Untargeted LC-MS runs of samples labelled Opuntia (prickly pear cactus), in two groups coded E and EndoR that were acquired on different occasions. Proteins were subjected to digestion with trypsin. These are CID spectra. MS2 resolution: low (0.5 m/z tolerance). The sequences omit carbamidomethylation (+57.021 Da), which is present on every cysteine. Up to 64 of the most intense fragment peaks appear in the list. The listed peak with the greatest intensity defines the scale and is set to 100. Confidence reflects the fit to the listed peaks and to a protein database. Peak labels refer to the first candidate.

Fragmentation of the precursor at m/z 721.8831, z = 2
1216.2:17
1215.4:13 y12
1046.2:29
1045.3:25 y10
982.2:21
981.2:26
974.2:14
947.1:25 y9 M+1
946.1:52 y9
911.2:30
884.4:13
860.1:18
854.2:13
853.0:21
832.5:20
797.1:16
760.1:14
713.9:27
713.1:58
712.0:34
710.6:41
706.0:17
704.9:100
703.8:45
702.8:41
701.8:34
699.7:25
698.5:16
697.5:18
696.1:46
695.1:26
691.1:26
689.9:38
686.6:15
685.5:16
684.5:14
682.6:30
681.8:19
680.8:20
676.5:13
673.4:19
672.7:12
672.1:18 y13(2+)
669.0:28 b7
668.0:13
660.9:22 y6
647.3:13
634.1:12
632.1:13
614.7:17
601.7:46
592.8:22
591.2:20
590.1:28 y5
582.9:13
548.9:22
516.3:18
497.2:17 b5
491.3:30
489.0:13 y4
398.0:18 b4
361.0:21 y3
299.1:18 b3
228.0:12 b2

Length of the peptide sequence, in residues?
Its length is 14 residues.

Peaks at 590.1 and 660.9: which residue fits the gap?
Between the peaks lies a gap of 70.8, matching alanine (A), for which the residue mass is 71.0.

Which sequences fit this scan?
VQAVVGDLATQGER (prob. 0.99)

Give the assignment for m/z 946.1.
Identity of m/z 946.1: y9 - the last 9 residues (GDLATQGER), charge 1+.

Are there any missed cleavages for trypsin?
Zero.